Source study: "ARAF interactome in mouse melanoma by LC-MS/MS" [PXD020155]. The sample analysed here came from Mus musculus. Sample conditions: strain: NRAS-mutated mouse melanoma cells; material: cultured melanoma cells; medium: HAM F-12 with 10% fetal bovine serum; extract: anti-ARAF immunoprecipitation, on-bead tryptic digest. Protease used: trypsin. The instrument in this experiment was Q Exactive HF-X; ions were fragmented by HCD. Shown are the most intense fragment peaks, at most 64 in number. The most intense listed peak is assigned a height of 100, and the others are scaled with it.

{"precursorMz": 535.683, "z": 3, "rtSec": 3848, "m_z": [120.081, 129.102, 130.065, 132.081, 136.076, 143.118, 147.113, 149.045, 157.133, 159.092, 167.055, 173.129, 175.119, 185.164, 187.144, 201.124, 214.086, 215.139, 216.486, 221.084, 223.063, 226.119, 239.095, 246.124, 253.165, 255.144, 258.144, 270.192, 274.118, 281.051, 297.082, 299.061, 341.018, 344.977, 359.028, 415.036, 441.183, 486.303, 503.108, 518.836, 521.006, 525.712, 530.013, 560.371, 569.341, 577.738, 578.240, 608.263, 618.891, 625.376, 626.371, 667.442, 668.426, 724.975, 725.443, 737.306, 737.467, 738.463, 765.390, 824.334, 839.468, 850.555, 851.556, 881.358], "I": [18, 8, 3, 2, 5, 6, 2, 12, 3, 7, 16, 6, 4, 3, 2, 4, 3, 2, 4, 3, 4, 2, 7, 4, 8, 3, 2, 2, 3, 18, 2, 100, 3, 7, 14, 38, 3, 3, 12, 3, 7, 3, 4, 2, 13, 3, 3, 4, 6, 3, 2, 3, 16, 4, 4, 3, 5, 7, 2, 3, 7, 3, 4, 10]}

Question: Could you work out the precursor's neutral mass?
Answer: 1604.027 Da, the result of (m/z minus 1.00728) times 3.

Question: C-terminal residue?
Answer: The residue is arginine (R).

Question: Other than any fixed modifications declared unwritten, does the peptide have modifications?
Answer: Negative.

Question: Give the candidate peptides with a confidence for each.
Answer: IRVTVPALLRLTPR, probability 99%

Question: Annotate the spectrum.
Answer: 175.119 = y1; 486.303 = y4; 518.836 = y9++; 618.891 = y11++; 668.426 = y12++; 270.192 = b2; 737.467 = b7; 850.555 = b8; 560.371 = b10++; 667.442 = b12++; 255.144 = y2-NH3; 625.376 = y5-NH3; 738.463 = y6-NH3; 253.165 = b2-NH3

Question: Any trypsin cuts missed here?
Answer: Yes, 2; the enzyme did not cut after R2 and R10.